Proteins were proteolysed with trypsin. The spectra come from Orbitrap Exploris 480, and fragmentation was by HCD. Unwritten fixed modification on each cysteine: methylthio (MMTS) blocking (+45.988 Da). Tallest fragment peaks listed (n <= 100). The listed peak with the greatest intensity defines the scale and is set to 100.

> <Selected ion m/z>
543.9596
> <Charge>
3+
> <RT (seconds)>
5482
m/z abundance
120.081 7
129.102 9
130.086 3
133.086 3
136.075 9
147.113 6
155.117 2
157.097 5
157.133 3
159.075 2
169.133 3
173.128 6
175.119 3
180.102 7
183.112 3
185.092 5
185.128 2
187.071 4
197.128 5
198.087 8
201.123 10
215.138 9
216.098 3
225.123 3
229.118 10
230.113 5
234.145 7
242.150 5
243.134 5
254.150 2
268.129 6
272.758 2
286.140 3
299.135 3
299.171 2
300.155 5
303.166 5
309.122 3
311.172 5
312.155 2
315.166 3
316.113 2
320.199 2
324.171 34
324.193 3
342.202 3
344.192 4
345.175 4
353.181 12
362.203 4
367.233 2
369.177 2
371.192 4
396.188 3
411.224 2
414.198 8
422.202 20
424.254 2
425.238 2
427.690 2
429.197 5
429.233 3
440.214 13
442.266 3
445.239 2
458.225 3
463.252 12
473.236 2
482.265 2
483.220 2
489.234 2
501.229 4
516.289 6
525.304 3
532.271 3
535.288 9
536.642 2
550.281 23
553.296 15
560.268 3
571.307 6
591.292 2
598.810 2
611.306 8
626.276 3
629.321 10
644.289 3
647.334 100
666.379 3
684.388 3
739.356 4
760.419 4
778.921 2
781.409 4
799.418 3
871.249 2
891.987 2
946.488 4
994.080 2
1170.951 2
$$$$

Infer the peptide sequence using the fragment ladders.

The precursor ion (m/z 543.9596, charge 3+) has a neutral mass of 1628.857 Da.

y series read C-terminus first; origin at water plus a proton (19.018):
y1 147.113: +128.095 = K
y2 234.145: +87.032 = S
y3 362.203: +128.058 = Q
y4 463.252: +101.049 = T
y5 550.281: +87.029 = S
y6 647.334: +97.053 = P
y7 760.419: +113.085 = L/I
y ion 946.488: +186.069 = a gap that could be W, or A + D, or E + G
From the last y ion to the intact peptide (MH+): 683.38 = residues not identified by this step

b-ion ladder, read starting at the N-terminus, from a single proton (1.007):
b2 243.134: +242.127 = a gap that could be E + L/I, or K + N
b3 371.192: +128.058 = Q
b4 458.225: +87.033 = S
b5 571.307: +113.082 = L/I
b6 684.388: +113.081 = L/I
b7 799.418: +115.030 = D

Joining the ladders at b 799.418 and y 760.419: 71.03 = A

The steps fix [242.127]QSLLDALPSTQSK, where a mass stands for residues that they leave open. L stands for leucine or isoleucine, which have the same mass.

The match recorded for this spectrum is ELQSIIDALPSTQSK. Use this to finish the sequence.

242.127 Da is EL, whose residues add up to 242.127.
Calculated mass 1628.862 Da; observed 1628.857 Da.

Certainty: confident, 99%
Marked peaks: y6 (647.33), y6^2+ (324.17), y5 (550.28), b5-H2O (553.30), b4-H2O (440.21), b3-H2O (353.18), y4 (463.25), internal ID (229.12), y6-H2O (629.32), internal SI (201.12), a2 (215.14), y1-H2O (129.10), internal QS-H2O (198.09), internal PSTQ (414.20), y2 (234.15), internal SI-CO (173.13), b5 (571.31), internal PST-H2O (268.13), y1 (147.11), internal PS (185.09), internal IDA (300.16), internal TQ (230.11), internal PS-CO (157.10), internal LQ (242.15), b2 (243.13), b3 (371.19), y9 (946.49), internal PSTQS (501.23), y3-NH3 (345.18), y3-H2O (344.19), y3 (362.20), b7-H2O (781.41), y7 (760.42), internal DA (187.07), b7 (799.42), y1-NH3 (130.09), b2-H2O (225.12), internal LQSI (442.27), y5-H2O (532.27), internal SIID (429.23), internal QS (216.10), internal SI-H2O (183.11), b4 (458.23), internal IID (342.20), internal AL-CO (157.13), b6-H2O (666.38), internal PST (286.14), b6 (684.39), y6-H2O^2+ (315.17), y4-H2O (445.24), internal DA-CO (159.08), internal AL (185.13)